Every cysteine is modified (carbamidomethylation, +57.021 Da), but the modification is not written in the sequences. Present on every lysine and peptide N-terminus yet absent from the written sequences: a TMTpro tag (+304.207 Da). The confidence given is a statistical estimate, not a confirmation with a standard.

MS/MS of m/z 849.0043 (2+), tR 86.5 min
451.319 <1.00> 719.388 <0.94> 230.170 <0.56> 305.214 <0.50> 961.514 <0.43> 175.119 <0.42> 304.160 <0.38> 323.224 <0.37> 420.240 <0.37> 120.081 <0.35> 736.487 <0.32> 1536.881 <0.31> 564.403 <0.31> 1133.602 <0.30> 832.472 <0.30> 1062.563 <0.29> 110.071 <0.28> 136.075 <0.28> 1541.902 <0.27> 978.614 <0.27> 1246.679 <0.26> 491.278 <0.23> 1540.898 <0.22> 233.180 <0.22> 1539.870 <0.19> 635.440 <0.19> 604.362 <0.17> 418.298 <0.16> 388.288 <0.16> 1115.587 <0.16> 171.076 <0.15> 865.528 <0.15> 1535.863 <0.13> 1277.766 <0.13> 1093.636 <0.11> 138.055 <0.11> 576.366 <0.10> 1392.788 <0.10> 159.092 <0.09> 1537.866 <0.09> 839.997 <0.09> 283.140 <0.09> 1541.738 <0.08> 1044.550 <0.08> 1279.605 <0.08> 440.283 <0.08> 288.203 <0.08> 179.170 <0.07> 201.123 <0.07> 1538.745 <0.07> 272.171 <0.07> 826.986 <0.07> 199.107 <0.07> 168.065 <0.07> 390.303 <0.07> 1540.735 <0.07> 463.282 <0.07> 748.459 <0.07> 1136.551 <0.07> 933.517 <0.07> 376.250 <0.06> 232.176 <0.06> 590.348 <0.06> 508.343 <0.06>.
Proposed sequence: DALN(deam)IETAIK
Confidence: 99%
Other possibilities: none in contention
Mods: deamidation on N4; Calculated mass: 1695.9904 Da; Mass error: +2.1 ppm; Share of listed intensity explained: 52%; Stretches of unproven order: none
Annotation:
  305.21 tag ion
  420.24 b1
  451.32 y1
  463.28 a2
  491.28 b2
  564.40 y2
  576.37 a3
  604.36 b3
  635.44 y3
  719.39 b4
  736.49 y4
  832.47 b5
  840.00 parent-H2O++
  865.53 y5
  933.52 a6
  961.51 b6
  978.61 y6
  1044.55 b7-H2O
  1062.56 b7
  1093.64 y7
  1115.59 b8-H2O
  1133.60 b8
  1246.68 b9
  1277.77 y9

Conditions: This sample is of Homo sapiens origin. Protein cleavage by trypsin. MS2 spectra: HCD, acquired on Orbitrap Exploris 480.